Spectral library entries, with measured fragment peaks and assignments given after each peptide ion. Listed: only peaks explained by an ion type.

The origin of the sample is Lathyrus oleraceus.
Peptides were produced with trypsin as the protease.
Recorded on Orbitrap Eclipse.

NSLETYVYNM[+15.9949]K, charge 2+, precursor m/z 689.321
129.10 32 y1-H2O
136.07 35 imm Y
174.09 72 a2
202.08 90 b2
294.15 40 y2
297.16 75 b3-H2O
298.14 25 b3-NH3
315.17 100 b3
391.17 55 y3-NH3
408.19 76 y3
507.26 56 y4-CH4SO
571.25 92 y4
606.32 27 y5-CH4SO
670.32 49 y5
769.38 26 y6-CH4SO
833.39 42 y6
870.44 30 y7-CH4SO
934.43 50 y7
1063.48 36 y8
Probability: 99%

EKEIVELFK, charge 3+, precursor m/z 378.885
84.04 16 imm E-H2O
84.08 38 imm K-NH3
86.10 23 imm L/I
102.05 17 a1
120.08 64 imm F
129.10 67 y1-H2O
130.09 40 y1-NH3
147.11 60 y1
201.12 5 internal VE-CO
215.14 32 internal EI-CO
225.12 7 internal EI-H2O
229.12 8 internal VE
240.13 54 b2-H2O
243.13 20 internal EI
258.14 26 b2
276.17 14 y2-H2O
294.18 100 y2
342.20 5 internal EIV
353.22 9 internal KEI-H2O
369.18 54 b3-H2O
371.23 7 internal KEI
387.19 34 b3
407.26 33 y3
472.28 7 a4
482.26 48 b4-H2O
500.27 22 b4
518.30 48 y4-H2O
536.31 55 y4
581.33 5 b5-H2O
599.34 4 b5
635.38 8 y5
Probability: 99%

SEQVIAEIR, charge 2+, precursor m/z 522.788
84.04 46 imm E-H2O
86.10 35 imm L/I
101.07 21 imm Q
102.05 26 imm E
158.09 4 y1-NH3
175.12 17 y1
189.09 37 a2
217.08 27 b2
288.20 31 y2
327.13 5 b3-H2O
345.14 35 b3
405.75 30 y7-H2O 2+
416.21 5 a4
417.25 10 y3
444.21 12 b4
488.28 52 y4
601.37 100 y5
700.44 62 y6
811.47 13 y7-NH3
828.49 45 y7
Probability: 99%